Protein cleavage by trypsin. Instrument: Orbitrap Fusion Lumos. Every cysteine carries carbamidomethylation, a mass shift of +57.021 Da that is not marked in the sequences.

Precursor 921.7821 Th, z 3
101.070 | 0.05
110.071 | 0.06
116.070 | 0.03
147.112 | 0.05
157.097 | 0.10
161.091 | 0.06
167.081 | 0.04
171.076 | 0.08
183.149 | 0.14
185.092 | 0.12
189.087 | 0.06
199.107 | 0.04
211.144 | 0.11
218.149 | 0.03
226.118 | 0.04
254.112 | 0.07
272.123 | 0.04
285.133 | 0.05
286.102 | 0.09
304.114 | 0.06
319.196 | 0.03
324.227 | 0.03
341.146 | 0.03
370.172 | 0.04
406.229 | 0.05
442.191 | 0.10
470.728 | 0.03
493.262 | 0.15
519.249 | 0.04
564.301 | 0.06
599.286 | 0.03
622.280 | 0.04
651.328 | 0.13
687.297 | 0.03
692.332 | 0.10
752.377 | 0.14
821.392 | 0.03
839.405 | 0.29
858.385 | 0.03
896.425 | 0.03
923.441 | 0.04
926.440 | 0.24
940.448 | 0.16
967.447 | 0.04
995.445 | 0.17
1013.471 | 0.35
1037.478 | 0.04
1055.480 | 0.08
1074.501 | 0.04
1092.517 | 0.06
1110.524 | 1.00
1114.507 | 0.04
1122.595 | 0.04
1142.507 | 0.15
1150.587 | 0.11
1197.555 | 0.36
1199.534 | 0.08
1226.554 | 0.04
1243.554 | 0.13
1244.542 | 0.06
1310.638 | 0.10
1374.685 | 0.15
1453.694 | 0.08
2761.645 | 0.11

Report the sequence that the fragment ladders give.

Precursor (3+) at m/z 921.7821: neutral mass 2762.324 Da.

y series, C-terminal residue first, counted from water plus a proton (19.018):
y1 147.112: +128.094 = K
y2 218.149: +71.037 = A
y3 319.196: +101.047 = T
y4 406.229: +87.033 = S
y5 493.262: +87.033 = S
y6 564.301: +71.039 = A
y7 651.328: +87.027 = S
y8 752.377: +101.049 = T
y9 839.405: +87.028 = S
y10 926.440: +87.035 = S
y11 1013.471: +87.031 = S
y12 1110.524: +97.053 = P
y13 1197.555: +87.031 = S
y14 1310.638: +113.083 = L/I
Intact peptide (MH+) less the final y ion: 1452.69 = residues left unassigned

The b ladder begins at 1.007 (a proton) and is read from the N-terminus:
b2 189.087: +188.080 = a gap consistent with G + M, or S + T
b3 304.114: +115.027 = D
b(n) 858.385: +554.271 = residues left unassigned
b(n) 995.445: +137.060 = H
b(n) 1142.507: +147.062 = F
b(n) 1243.554: +101.047 = T
b(n) 1453.694: +210.140 = a gap consistent with L/I + P

What the steps support is <188.080>D<554.271>HFT<210.140>LSPSSSTSASSTAK; they leave the rest open. L is written for L/I.

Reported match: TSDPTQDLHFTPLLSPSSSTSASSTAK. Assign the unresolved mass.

188.080 = TS (calculated 188.080)
554.271 = PTQDL (calculated 554.270)
210.140 = PL (calculated 210.137)
Calculated mass 2762.325 Da; observed 2762.324 Da.

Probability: 99%
Identified fragments: 147.11 = y1, 218.15 = y2, 319.20 = y3, 406.23 = y4, 493.26 = y5, 564.30 = y6, 651.33 = y7, 752.38 = y8, 839.41 = y9, 926.44 = y10, 1013.47 = y11, 1110.52 = y12, 1197.56 = y13, 599.29 = y13 2+, 1310.64 = y14, 189.09 = b2, 304.11 = b3, 858.39 = b8, 995.45 = b9, 1142.51 = b10, 1243.55 = b11, 622.28 = b11 2+, 1453.69 = b13, 821.39 = y9-H2O, 1092.52 = y12-H2O, 171.08 = b2-H2O, 286.10 = b3-H2O, 161.09 = a2, 967.45 = a9, 1114.51 = a10, 157.10 = internal SP-CO, 167.08 = internal SP-H2O, 183.15 = internal PL-CO, 185.09 = internal SP, 199.11 = internal PT, 211.14 = internal PL, 254.11 = internal SPS-H2O, 272.12 = internal SPS, 285.13 = internal HF, 324.23 = internal PLL, 442.19 = internal DPTQ, 692.33 = internal PTQDLH, 101.07 = imm Q, 110.07 = imm H